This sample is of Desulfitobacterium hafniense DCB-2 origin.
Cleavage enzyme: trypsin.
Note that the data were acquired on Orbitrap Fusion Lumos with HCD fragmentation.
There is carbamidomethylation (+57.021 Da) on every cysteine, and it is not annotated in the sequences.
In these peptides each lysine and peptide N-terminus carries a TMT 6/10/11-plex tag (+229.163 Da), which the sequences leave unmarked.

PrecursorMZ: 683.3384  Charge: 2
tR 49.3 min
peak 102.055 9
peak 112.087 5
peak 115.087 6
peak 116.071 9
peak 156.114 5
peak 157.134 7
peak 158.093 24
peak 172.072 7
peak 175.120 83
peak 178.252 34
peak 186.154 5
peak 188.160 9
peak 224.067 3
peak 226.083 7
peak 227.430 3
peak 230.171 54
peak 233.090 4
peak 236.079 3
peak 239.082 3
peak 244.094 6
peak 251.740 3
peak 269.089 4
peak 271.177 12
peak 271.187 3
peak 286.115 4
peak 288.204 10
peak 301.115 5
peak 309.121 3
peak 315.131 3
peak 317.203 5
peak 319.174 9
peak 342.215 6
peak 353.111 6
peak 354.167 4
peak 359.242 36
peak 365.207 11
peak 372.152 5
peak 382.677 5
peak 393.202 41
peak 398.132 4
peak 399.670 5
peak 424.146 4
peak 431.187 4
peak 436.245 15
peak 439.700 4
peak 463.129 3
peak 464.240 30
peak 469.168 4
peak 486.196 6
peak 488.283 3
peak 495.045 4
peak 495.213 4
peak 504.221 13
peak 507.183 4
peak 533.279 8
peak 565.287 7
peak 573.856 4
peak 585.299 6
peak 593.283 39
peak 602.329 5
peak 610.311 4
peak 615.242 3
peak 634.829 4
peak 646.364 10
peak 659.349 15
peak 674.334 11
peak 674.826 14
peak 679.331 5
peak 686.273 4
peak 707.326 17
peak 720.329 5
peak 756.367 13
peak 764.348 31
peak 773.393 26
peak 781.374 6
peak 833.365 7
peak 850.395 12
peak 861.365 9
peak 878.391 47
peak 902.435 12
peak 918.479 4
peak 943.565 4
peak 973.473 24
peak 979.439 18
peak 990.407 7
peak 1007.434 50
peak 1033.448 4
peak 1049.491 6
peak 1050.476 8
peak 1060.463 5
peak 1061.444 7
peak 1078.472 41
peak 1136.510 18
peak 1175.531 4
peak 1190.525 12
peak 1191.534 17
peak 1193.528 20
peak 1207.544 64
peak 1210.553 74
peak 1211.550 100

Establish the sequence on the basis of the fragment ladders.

The precursor at m/z 683.3384, charge 2+, has a neutral mass of 1364.662 Da.

The y series goes from the C-terminus, and its starting value is water plus a proton (19.018):
y1 175.120: +156.102 = R
y2 288.204: +113.084 = L/I
y3 359.242: +71.038 = A
y4 488.283: +129.041 = E
y5 602.329: +114.046 = N
y6 659.349: +57.020 = G
y7 773.393: +114.044 = N
y8 902.435: +129.042 = E
y9 973.473: +71.038 = A
MH+ minus the last y ion: 392.20 = M(+31.99) with the terminal +229.16

Reading the b ions from the N-terminus, with a proton (1.007) as the start:
b1 393.202: +392.195 = M(+31.99) with the terminal +229.16
b2 464.240: +71.038 = A
b3 593.283: +129.043 = E
b4 707.326: +114.043 = N
b5 764.348: +57.022 = G
b6 878.391: +114.043 = N
b7 1007.434: +129.043 = E
b8 1078.472: +71.038 = A
The last b ion falls 269.19 short of MH+ minus water, which corresponds to a gap, perhaps L/I + R

M[+31.9898]AENGNEALR matches; calculated mass 1364.656 Da. The masses do not tell L from I, so that choice is not read from the ladders.

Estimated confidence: 0.90
Fragment matches: {"175.12": "y1", "230.17": "cleaved tag", "1007.43": "b7", "878.39": "b6", "393.20": "b1", "1078.47": "b8", "593.28": "b3", "359.24": "y3", "764.35": "b5", "464.24": "b2", "773.39": "y7", "158.09": "y1-17", "973.47": "y9", "979.44": "a7", "707.33": "b4", "659.35": "y6", "436.25": "a2", "674.83": "precursor-17^2", "756.37": "y7-17", "902.44": "y8", "850.40": "a6", "271.18": "y2-17", "674.33": "precursor-18^2", "365.21": "a1", "288.20": "y2", "861.37": "b6-17", "102.06": "immonium E", "1050.48": "a8", "565.29": "a3", "172.07": "int(NG)", "1061.44": "b8-17", "226.08": "int(EN-18)", "990.41": "b7-17", "342.22": "y3-17", "244.09": "int(EN)", "585.30": "y5-17", "112.09": "immonium R-17", "301.12": "int(ENG)", "1060.46": "b8-18", "602.33": "y5", "372.15": "int(AENG)", "679.33": "a4", "286.12": "int(NGN)", "315.13": "int(AEN)", "488.28": "y4"}